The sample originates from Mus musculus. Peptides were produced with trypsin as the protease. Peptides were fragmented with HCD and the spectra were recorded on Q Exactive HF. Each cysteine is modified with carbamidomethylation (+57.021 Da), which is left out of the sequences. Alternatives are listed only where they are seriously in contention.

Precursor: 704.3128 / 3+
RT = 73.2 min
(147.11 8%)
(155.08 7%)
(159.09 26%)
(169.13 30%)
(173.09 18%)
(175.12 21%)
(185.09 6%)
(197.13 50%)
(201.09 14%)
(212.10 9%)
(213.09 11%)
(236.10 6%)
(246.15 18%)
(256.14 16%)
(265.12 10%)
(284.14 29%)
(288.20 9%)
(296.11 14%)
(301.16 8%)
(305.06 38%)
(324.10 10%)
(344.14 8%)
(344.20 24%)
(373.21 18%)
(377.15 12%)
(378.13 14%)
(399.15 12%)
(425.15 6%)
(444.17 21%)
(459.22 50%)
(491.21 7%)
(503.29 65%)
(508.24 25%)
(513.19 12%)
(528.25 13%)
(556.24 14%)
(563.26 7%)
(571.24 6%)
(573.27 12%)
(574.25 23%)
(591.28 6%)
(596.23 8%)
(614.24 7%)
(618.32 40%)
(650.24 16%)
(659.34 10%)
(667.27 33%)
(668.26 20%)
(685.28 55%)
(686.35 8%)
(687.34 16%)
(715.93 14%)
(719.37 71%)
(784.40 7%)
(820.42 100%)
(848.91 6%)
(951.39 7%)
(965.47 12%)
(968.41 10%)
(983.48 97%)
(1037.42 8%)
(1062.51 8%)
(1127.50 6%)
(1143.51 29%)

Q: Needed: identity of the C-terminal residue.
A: Arginine, symbol R.

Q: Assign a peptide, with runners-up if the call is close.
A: NPDGETAPWCYTTDSQLR - confident, 99%

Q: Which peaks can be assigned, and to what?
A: 175.12: y1, 288.20: y2, 503.29: y4, 618.32: y5, 719.37: y6, 820.42: y7, 983.48: y8, 1143.51: y9, 212.10: b2, 513.19: b5, 614.24: b6, 685.28: b7, 968.41: b9, 965.47: y8-18, 563.26: y9-18^2, 596.23: b6-18, 667.27: b7-18, 668.26: b7-17, 951.39: b9-17, 155.08: internal TA-18, 173.09: internal TA, 185.09: internal PD-28, 213.09: internal PD, 256.14: internal PW-28, 265.12: internal YT, 284.14: internal PW, 296.11: internal CY-28, 324.10: internal CY, 399.15: internal PDGE, 425.15: internal CYT, 444.17: internal PWC, 571.24: internal PDGETA, 159.09: immonium W

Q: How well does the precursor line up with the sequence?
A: A theoretical m/z of 704.3093 puts the error at +4.9 ppm.

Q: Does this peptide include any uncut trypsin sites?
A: No missed cleavages.